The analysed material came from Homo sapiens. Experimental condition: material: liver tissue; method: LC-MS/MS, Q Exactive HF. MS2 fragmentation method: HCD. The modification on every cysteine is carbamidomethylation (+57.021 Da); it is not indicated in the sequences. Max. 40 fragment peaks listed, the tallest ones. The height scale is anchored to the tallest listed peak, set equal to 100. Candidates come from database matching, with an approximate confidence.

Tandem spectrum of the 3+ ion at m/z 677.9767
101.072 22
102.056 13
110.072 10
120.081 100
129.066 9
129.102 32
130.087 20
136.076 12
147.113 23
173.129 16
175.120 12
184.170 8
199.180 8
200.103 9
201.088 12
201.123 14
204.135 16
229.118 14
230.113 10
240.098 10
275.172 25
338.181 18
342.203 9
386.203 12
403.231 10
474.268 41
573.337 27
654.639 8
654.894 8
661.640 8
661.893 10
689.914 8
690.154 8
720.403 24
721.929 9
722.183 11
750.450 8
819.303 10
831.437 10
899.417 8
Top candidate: AGTMEDMTFAEQFVAQAGK (prob. 0.99)
PTMs: none
Formula: C87H134N22O30S2
Calculated mass: 2030.9078 Da
Error: +0.2 ppm
Matched intensity: 66%
Protein: 11-beta-hydroxysteroid dehydrogenase 1 (HSD11B1, P28845)
Protein positions: 90-108
Species: Homo sapiens
Observed mass: 2030.908 Da
Assignments: 101.07 (a2); 102.06 (imm(E)); 120.08 (imm(F)); 129.07 (b2); 129.10 (y1-18); 130.09 (y1-17); 147.11 (y1); 200.10 (internal-AQ); 201.09 (internal-AE); 204.14 (y2); 230.11 (b3); 275.17 (y3); 386.20 (y4-17); 403.23 (y4); 474.27 (y5); 573.34 (y6); 720.40 (y7); 819.30 (b8-18); 831.44 (y8-17)